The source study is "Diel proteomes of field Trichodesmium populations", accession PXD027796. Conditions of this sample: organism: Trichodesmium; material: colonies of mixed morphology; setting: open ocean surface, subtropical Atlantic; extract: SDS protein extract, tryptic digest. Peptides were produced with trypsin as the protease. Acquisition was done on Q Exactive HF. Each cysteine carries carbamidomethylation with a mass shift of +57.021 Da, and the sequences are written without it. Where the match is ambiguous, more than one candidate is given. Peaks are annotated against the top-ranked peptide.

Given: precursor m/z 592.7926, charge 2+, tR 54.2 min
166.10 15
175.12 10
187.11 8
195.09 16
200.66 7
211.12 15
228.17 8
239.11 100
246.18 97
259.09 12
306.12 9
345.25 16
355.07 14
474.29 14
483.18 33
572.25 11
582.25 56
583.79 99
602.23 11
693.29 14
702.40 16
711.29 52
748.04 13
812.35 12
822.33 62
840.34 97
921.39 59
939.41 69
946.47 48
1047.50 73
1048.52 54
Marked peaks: 211.12 a2, 228.17 y2-H2O, 239.11 b2, 246.18 y2, 259.09 internal EE, 345.25 y3, 474.29 y4, 483.18 b4, 582.25 b5, 583.79 p-H2O^2, 693.29 b6-H2O, 702.40 y6, 711.29 b6, 822.33 b7-H2O, 840.34 b7, 921.39 b8-H2O, 939.41 b8, 946.47 y8
Best candidate: HTEDVEEVVK, probability 99%
Modifications: none
Elemental formula: C50H81N13O20
Theoretical neutral mass: 1183.5721 Da
Bonds covered: 6 of 9
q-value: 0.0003